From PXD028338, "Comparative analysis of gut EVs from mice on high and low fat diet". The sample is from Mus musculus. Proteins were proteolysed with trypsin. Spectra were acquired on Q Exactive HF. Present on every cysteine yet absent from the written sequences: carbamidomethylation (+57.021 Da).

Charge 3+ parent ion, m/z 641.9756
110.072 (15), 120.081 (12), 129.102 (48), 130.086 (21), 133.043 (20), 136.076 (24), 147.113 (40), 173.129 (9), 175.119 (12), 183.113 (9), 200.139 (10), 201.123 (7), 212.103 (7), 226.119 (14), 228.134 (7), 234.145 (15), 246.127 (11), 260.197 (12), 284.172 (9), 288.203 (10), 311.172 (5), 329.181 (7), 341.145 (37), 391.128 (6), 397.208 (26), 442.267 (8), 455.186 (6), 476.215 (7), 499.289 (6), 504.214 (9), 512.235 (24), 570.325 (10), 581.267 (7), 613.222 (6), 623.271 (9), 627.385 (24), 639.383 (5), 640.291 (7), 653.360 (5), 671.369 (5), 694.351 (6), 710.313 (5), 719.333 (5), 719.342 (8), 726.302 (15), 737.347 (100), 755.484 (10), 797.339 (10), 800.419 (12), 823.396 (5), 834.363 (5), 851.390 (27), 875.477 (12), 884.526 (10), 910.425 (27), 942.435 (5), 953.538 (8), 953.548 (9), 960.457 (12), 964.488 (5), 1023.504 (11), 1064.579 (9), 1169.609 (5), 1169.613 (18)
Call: AKELGATECINPQDYSK, probability 0.99
Modifications: only the fixed ones
Calculated monoisotopic mass: 1922.9044 Da
Matched intensity: 62%
Protein's organism: Mus musculus
Observed mass: 1922.905 Da
Stretches of unproven order: A1-K2, C9-I10
Annotation: 129.102: y1-H2O, 130.086: y1-NH3, 133.043: Imm-C(cam), 136.076: Imm-Y, 147.113: y1, 183.113: b2-NH3, 200.139: b2, 212.103: internal-NP, 226.119: internal-PQ, 228.134: internal-IN, 234.145: y2, 311.172: b3-H2O, 329.181: b3, 341.145: internal-PQD, 391.128: internal-TEC, 397.208: y3, 442.267: b4, 455.186: internal-NPQD, 499.289: b5, 504.214: internal-TECI, 512.235: y4, 570.325: b6, 623.271: y5-NH3, 640.291: y5, 653.360: b7-H2O, 671.369: b7, 719.333: y6-H2O, 737.347: y6, 800.419: b8, 834.363: y7-NH3, 851.390: y7, 942.435: b9-H2O